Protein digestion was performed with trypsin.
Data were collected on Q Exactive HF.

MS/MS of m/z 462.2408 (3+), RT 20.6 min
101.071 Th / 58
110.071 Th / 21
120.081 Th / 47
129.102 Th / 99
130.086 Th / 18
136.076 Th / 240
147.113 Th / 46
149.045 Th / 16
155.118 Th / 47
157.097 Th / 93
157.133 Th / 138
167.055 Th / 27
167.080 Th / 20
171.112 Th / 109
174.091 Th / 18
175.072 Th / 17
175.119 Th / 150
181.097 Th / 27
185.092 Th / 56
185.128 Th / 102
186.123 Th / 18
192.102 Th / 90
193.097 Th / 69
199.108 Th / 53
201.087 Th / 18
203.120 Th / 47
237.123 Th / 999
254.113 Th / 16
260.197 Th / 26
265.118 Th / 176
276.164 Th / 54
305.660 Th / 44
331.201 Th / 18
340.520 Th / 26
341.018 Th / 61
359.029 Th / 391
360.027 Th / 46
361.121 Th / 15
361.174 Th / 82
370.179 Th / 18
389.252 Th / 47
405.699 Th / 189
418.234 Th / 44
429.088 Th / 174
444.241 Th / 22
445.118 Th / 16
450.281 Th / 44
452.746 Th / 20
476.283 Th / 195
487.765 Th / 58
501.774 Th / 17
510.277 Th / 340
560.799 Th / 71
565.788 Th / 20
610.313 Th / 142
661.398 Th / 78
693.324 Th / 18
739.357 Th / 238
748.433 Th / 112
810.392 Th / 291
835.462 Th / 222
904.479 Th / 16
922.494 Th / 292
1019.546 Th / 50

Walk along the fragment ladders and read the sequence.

The neutral mass of the precursor (m/z 462.2408, 3+) is 1383.701 Da.

y ions: C-terminus first, starting mass water plus a proton (19.018):
y1 175.119: +156.101 = R
y2 276.164: +101.045 = T
y3 389.252: +113.088 = L/I
y4 476.283: +87.031 = S
y5 661.398: +185.115 = K(+57.02)
y6 748.433: +87.035 = S
y7 835.462: +87.029 = S
y8 922.494: +87.032 = S
y9 1019.546: +97.052 = P
Step from the final y ion to the whole peptide (MH+): 365.16 = a stretch that the mass alone does not identify

Partial sequence: [gap 365.16]PSSSK(+57.02)SLTR. Read L as L or I.

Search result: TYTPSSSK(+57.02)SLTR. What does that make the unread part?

The gap of 365.16 is TYT, calculated 365.159.
Peptide mass: 1383.699 Da (calculated).

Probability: 0.90
Fragment annotation: {"a2": 237.12, "y9^2": 510.28, "y8": 922.49, "immonium Y": 136.08, "y7": 835.46, "y4": 476.28, "b2": 265.12, "y1": 175.12, "y6": 748.43, "TP-CO internal": 171.11, "PS-CO internal": 157.10, "y5": 661.40, "y10^2": 560.80, "PS internal": 185.09, "y2": 276.16, "TP internal": 199.11, "y9": 1019.55, "y3": 389.25, "y7^2": 418.23, "TP-H2O internal": 181.10, "y9^3": 340.52, "PS-H2O internal": 167.08, "y8-H2O^2": 452.75, "y3-H2O^2": 186.12, "y5^2": 331.20, "SS internal": 175.07, "y8-H2O": 904.48}